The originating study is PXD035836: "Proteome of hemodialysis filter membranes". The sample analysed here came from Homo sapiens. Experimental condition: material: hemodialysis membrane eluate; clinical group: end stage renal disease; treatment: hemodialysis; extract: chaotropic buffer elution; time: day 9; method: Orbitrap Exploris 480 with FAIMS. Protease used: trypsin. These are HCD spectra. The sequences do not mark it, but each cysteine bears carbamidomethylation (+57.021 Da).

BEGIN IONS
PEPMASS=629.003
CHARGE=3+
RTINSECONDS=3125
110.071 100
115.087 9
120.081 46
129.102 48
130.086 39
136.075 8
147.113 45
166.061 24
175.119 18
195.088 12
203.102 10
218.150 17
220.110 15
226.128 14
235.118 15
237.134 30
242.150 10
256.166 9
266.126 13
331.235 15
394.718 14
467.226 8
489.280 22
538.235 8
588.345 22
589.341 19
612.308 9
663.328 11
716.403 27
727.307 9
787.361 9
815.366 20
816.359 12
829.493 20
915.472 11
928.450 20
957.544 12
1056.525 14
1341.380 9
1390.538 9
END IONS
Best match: TNERDQALQLQVLNSR
Chance of being right: 0.90
Matched intensity: 24% | Cleavages seen: 7 of 15 | Taxon: Homo sapiens | Specificity: one end was not made by the enzyme
Peak labels:
175.119,y1
489.280,y4
588.345,y5
716.403,y6
829.493,y7
957.544,y8
815.366,b7
928.450,b8
1056.525,b9
727.307,b6-NH3